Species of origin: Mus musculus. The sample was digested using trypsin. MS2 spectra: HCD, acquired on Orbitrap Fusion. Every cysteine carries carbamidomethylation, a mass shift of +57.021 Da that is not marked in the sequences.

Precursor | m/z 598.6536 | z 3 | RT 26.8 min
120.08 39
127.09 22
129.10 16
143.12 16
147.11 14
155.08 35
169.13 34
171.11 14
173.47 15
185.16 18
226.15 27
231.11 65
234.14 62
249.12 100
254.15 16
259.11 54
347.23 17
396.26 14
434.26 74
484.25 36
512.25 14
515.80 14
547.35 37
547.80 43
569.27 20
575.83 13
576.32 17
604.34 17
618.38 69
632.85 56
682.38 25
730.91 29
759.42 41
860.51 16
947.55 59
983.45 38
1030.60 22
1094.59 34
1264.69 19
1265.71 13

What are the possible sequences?
EFGPVGIM[Oxidation]SK[GG]AISISK (99%)

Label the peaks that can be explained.
m/z 249.12: a2
m/z 434.26: y4
m/z 618.38: y6
m/z 234.14: y2
m/z 947.55: y8
m/z 632.85: y11^2+
m/z 259.11: b2-18
m/z 547.80: y9^2+
m/z 759.42: y14^2+
m/z 120.08: immonium F
m/z 547.35: y5
m/z 155.08: internal-GP
m/z 1094.59: y9
m/z 730.91: y13^2+
m/z 682.38: y12^2+
m/z 127.09: internal-GP-28
m/z 1030.60: y9-64
m/z 569.27: b6-18
m/z 1264.69: y11
m/z 604.34: y10^2+
m/z 347.23: y3
m/z 129.10: y1-18
m/z 254.15: internal-GPV
m/z 860.51: y7
m/z 143.12: internal-GI-28
m/z 515.80: y9-64^2+
m/z 147.11: y1
m/z 171.11: internal-GI
m/z 512.25: b5-18

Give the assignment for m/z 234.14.
The ion y2 gives the peak at m/z 234.14; it corresponds to the last 2 residues (SK), charge 1+.

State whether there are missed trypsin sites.
The peptide contains none.